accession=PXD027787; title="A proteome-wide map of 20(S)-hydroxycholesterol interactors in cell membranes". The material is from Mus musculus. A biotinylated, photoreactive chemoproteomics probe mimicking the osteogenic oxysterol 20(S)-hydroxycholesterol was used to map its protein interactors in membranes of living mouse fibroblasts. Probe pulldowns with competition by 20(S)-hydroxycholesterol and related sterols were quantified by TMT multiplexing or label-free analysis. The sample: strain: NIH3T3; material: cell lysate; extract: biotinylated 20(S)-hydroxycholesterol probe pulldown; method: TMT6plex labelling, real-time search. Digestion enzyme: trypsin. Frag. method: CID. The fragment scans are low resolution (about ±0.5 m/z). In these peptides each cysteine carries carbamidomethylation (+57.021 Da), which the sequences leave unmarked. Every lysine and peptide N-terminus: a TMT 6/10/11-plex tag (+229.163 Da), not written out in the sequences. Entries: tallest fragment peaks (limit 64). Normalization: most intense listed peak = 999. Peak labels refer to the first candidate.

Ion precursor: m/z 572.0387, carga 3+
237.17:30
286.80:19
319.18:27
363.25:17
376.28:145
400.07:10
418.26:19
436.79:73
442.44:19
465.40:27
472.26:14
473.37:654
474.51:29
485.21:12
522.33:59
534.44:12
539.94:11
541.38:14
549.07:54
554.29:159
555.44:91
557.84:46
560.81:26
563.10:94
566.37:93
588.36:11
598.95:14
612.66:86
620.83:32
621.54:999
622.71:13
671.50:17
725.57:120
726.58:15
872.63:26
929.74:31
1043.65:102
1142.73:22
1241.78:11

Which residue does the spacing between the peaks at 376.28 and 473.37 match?
A residue mass of 97.05, that of proline (P), matches the observed gap of 97.09.

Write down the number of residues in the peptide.
A total of 12 residues.

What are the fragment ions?
237.17 → y(2)++
376.28 → y(1)
436.79 → b(6)++
465.40 → b(7)++
473.37 → y(2)
474.51 → y(2) isotope
522.33 → b(8)++
554.29 → y(3)-H2O
563.10 → b(9)-H2O++
566.37 → parent-H2O+++
612.66 → b(10)-H2O++ or b(4)
621.54 → b(10)++
671.50 → y(4)
725.57 → b(5)
726.58 → b(5) isotope
872.63 → b(6)
929.74 → b(7)
1043.65 → b(8)
1142.73 → b(9)
1241.78 → b(10)

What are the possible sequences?
IVIGLFGNVVPK (99%)

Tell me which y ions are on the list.
y1, y2 and y4.

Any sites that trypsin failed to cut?
It has none.